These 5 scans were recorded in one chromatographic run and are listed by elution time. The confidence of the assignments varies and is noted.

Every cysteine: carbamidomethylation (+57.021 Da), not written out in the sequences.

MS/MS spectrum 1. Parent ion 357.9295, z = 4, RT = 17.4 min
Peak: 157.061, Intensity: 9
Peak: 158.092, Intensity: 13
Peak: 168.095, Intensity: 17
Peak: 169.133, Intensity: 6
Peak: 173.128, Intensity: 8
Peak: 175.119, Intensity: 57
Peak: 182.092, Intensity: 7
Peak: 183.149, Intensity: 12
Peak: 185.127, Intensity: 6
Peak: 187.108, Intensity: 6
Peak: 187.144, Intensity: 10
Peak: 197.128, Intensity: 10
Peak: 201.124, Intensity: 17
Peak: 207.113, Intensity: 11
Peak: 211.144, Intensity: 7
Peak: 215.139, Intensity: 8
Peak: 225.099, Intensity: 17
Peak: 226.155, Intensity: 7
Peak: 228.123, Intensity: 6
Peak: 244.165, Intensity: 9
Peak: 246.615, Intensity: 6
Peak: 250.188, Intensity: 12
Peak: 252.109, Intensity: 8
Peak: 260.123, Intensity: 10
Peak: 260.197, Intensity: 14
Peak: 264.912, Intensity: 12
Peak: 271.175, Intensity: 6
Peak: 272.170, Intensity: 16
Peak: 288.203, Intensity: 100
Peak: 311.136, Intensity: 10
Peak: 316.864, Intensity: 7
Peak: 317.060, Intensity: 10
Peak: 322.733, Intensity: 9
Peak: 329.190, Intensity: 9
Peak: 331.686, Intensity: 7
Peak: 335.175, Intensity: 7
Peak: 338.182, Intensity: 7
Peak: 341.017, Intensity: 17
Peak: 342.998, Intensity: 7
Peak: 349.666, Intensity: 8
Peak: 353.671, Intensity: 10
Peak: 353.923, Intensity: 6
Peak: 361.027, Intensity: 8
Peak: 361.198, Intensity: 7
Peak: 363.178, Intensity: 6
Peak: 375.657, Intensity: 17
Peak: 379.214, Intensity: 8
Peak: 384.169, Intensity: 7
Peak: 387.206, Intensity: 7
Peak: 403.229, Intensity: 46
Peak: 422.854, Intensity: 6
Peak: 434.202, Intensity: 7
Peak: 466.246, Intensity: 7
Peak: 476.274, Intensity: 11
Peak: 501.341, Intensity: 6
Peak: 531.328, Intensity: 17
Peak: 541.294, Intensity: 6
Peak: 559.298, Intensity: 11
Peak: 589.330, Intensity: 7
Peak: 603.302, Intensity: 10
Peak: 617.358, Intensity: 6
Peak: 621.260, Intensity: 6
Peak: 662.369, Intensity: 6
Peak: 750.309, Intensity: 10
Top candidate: KNHEEEMKDLR
Chance of being right: 80%
Peak annotations:
158.092,y1-NH3
175.119,y1
182.092,b3-NH3++
246.615,b4-NH3++
252.109,internal NH
271.175,y2-NH3
288.203,y2
311.136,b5-NH3++
331.686,y5++
353.671,prec-NH3++++
353.923,prec-NH3++++ 13C
363.178,b3-NH3
375.657,b6-NH3++
384.169,b6++
387.206,y6-H2O++
403.229,y3
434.202,y10+++
531.328,y4
621.260,b5-NH3
662.369,y5
750.309,b6-NH3

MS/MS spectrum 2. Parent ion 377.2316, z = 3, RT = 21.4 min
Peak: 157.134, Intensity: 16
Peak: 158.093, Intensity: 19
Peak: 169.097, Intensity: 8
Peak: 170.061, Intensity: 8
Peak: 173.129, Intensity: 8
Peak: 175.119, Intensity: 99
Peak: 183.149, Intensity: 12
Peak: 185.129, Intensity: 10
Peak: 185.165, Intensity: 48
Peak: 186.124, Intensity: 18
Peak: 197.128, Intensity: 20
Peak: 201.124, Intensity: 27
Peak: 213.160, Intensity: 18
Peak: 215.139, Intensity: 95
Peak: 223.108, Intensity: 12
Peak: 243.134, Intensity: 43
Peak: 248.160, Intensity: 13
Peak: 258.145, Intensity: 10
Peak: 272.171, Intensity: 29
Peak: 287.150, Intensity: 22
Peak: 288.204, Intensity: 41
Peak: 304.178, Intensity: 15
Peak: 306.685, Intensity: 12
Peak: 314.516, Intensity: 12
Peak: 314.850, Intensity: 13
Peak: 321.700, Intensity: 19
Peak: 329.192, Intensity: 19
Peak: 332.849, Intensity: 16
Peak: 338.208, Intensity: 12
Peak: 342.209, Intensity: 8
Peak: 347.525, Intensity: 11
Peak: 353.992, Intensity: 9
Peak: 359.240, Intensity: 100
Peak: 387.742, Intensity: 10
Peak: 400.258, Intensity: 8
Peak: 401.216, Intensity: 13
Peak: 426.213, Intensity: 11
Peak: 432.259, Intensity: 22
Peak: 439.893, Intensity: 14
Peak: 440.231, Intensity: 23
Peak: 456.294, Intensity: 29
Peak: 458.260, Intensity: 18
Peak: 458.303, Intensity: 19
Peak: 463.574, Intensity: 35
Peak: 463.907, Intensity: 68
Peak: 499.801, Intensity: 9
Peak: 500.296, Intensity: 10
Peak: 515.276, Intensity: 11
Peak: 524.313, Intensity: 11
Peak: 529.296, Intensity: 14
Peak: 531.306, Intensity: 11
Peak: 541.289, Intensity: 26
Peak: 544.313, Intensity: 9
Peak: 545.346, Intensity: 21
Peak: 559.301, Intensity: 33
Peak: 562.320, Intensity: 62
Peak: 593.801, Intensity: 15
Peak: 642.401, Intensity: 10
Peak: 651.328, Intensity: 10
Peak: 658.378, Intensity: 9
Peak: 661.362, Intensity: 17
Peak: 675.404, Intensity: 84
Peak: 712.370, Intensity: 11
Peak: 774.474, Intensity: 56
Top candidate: IEIVLGKTEK
Chance of being right: 65%
Peak annotations:
215.139,a2
243.134,b2
258.145,y2-H2O
338.208,y6++
387.742,y7++
400.258,internal LGKT
499.801,y9-H2O++
500.296,y9-NH3++
544.313,y5-H2O
562.320,y5
658.378,y6-NH3
675.404,y6
774.474,y7

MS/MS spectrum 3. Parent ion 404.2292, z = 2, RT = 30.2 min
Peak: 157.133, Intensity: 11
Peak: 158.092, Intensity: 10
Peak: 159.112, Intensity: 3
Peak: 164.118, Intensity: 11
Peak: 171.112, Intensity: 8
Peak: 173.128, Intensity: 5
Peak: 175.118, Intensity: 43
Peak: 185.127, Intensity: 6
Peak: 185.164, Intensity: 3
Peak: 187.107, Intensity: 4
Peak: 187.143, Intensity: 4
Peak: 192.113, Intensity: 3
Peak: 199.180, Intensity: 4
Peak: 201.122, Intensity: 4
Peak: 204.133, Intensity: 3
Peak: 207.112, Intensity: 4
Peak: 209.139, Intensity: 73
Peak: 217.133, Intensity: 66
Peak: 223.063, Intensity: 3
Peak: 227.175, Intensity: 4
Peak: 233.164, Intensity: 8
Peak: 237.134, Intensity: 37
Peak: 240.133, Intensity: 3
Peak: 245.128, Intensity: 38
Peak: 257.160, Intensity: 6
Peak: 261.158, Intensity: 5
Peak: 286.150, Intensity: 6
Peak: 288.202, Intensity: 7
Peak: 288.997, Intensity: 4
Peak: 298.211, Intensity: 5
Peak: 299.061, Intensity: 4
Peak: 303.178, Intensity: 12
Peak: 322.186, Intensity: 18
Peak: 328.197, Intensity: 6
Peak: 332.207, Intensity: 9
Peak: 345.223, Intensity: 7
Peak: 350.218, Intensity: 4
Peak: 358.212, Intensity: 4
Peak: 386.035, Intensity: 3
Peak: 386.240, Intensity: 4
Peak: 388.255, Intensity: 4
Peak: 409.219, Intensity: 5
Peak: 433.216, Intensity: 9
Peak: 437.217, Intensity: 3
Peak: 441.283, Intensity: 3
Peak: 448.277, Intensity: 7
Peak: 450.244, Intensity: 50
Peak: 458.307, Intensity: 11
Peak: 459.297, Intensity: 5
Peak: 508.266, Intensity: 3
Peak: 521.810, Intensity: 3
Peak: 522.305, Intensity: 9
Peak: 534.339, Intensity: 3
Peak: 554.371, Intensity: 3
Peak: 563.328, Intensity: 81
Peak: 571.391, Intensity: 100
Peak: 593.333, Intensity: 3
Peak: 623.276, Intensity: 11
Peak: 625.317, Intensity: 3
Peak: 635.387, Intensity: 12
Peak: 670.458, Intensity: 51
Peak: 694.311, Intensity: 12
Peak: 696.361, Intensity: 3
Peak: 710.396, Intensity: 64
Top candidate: none found
A peptide near this m/z would explain some peaks: HVLLAVR (2+, m/z 404.26): y1 175.118, b2 237.134, y3 345.223, b3 350.218, y4 458.307, b5 534.339, y5 571.391, y6 670.458

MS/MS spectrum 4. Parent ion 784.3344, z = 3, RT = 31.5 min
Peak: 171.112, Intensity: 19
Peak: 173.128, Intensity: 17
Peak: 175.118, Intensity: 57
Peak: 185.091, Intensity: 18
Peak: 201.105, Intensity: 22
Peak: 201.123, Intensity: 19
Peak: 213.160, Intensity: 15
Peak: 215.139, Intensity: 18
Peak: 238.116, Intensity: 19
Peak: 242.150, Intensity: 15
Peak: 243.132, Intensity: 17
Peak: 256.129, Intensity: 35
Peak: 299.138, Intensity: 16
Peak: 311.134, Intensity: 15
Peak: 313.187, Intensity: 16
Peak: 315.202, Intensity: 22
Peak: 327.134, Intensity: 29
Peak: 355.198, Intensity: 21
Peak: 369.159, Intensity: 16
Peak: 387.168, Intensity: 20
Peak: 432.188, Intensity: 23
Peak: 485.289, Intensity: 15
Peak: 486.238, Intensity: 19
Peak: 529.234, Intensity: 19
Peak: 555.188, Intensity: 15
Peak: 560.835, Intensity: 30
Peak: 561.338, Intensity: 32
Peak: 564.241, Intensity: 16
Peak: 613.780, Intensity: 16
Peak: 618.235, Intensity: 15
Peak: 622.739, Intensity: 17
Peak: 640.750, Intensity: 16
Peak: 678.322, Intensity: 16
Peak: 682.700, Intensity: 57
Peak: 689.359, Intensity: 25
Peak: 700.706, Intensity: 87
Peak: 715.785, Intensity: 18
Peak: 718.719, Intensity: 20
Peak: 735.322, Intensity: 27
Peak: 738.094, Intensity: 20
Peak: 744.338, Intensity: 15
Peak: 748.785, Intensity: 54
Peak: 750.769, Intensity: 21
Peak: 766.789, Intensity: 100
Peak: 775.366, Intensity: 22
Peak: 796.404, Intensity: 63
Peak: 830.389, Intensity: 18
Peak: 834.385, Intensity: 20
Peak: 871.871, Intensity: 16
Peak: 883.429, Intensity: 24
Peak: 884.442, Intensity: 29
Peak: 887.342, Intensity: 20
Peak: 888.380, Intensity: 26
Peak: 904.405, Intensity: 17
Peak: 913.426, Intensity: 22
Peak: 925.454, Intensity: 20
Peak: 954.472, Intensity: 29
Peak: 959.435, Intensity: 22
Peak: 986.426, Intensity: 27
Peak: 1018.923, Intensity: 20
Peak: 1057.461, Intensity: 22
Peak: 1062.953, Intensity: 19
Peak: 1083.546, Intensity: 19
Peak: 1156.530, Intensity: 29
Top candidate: none found

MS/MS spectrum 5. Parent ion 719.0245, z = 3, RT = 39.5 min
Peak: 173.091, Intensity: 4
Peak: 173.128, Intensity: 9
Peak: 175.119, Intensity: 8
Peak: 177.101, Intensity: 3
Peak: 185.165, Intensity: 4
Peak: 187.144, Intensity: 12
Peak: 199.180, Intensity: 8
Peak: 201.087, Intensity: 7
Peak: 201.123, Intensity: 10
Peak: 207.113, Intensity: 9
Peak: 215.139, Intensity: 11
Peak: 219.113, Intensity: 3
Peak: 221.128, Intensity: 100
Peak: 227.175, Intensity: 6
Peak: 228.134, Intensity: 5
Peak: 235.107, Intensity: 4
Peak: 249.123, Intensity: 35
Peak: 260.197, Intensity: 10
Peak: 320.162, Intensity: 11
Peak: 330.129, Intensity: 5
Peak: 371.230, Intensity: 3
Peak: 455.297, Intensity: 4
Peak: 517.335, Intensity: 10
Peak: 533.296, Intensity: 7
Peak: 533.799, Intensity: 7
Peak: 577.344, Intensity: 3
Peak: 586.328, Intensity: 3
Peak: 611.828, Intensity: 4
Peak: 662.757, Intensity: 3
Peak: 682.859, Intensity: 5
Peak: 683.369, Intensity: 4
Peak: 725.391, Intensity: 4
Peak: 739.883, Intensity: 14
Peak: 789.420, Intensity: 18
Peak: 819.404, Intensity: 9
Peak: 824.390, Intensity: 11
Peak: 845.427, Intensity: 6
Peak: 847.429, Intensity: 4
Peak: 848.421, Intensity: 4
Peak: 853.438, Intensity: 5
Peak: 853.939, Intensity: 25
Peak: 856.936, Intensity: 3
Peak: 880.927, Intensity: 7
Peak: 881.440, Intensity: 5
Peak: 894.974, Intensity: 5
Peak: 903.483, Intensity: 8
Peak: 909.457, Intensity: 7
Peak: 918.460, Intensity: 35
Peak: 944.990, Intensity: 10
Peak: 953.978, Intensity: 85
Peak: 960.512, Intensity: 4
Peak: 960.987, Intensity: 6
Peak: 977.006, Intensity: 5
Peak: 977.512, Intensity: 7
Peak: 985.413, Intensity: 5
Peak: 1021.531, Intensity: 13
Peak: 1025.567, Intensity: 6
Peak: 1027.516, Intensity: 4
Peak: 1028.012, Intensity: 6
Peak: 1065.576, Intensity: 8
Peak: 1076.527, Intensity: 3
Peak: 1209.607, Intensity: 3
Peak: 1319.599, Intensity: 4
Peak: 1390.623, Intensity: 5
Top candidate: not identified

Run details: Sample species: Nicotiana benthamiana. Recorded for this sample: material: leaf; treatment: AZD-8055 (TOR inhibitor); dose: 10 µM. The peptides come from proteins digested with trypsin. The peptide ions were fragmented by HCD; the mass spectrometer was Q Exactive.